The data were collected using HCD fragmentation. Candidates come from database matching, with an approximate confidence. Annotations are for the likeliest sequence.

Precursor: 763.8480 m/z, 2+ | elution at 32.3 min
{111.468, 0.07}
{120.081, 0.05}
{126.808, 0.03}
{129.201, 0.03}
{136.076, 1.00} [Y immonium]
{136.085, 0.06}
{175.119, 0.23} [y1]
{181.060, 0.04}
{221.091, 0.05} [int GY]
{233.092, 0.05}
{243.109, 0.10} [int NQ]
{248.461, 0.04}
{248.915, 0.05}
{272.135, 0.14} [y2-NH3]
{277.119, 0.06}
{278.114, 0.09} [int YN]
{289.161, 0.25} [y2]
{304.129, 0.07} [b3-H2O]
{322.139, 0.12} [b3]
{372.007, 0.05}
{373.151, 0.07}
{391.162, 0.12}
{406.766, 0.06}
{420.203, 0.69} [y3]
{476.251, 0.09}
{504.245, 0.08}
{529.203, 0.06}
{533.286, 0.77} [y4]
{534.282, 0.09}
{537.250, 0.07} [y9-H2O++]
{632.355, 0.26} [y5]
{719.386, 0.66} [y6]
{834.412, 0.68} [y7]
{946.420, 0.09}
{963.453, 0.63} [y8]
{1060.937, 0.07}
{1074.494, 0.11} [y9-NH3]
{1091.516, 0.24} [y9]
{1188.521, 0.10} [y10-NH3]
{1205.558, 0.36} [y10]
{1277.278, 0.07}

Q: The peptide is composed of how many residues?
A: Number of residues: 13.

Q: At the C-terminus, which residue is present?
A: Arginine (R).

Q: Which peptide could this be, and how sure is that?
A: TGYNQEDSVIMNR
Assignment confidence: 0.99

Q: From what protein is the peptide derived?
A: DNA-directed RNA polymerase II subunit RPB2 (POLR2B, P30876), residues 786 to 798.

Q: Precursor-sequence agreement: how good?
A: Referenced to the computed m/z of 763.8488, the error is -1.1 ppm.

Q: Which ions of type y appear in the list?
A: y1, y2, y3, y4, y5, y6, y7, y8, y9 and y10.